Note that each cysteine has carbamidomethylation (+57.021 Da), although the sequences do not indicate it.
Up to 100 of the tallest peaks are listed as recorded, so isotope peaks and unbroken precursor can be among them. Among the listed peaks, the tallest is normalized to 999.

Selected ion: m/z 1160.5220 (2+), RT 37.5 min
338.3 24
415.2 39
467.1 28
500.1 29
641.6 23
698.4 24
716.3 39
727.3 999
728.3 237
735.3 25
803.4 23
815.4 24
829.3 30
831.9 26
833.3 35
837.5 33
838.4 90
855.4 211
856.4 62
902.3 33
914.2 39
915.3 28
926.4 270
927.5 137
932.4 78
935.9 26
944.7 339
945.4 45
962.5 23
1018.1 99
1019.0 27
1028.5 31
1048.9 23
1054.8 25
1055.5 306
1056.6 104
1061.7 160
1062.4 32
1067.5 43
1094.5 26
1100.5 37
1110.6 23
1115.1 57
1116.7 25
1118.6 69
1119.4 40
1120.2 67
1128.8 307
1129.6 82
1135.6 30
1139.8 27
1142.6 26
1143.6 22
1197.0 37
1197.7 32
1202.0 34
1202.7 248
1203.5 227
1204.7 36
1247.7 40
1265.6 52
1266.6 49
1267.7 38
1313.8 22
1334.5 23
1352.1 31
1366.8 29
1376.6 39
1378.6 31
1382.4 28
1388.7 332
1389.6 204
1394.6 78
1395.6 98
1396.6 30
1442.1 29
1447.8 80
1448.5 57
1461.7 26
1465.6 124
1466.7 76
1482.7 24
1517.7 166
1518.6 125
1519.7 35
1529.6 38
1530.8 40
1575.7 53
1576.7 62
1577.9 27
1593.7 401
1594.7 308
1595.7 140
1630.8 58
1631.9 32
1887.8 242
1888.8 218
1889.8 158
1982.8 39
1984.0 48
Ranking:
1. VVSM(+15.99)PCLEWFEAQPYEYR, 99%
Modified residues: oxidation on M4; Molecular formula: C106H150N24O31S2; Calculated mass: 2319.0340 Da; Protein match: Transketolase (tkt, P9WG25); Position in protein: 615-632; Species: Mycobacterium tuberculosis; Order taken from the database: P5-C6, P14-Y15, Y17-R18
Assigned peaks: y2 at 338.3, y3 at 467.1, y5 at 727.3, y6 at 855.4, y7 at 926.4, y8 at 1055.5, y9 at 1202.7, y10 at 1388.7, y11 at 1517.7, y12 at 1630.8, y14 at 1887.8, y14^2 at 944.7, y15^2 at 1018.1, y16^2 at 1061.7, b7 at 803.4, b8 at 932.4, b9 at 1118.6, b10 at 1265.6, b11 at 1394.6, b12 at 1465.6, b13 at 1593.7, b16 at 1982.8, y6-H2O at 837.5, y6-NH3 at 838.4, b4-H2O at 415.2, b9-H2O at 1100.5, b10-H2O at 1247.7, b11-H2O at 1376.6, b12-H2O at 1447.8, b13-H2O at 1575.7, b13-NH3 at 1576.7, y5 M+1 at 728.3, y6 M+1 at 856.4, y7 M+1 at 927.5, y8 M+1 at 1056.6, b9 M+1 at 1119.4, y9 M+1 at 1203.5, b10 M+1 at 1266.6, y10 M+1 at 1389.6, b12 M+1 at 1466.7, y11 M+1 at 1518.6, b13 M+1 at 1594.7, y12 M+1 at 1631.9, y14 M+1 at 1888.8

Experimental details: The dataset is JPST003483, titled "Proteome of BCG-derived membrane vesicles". Sample: Mycobacterium tuberculosis variant bovis BCG. The sample: strain: BCG; material: membrane vesicles; extract: SDS-PAGE in-gel tryptic digest. The digest was prepared with trypsin. Note that the instrument was LTQ Orbitrap Velos Pro. Low-resolution MS/MS; allow 0.5 m/z on fragment masses.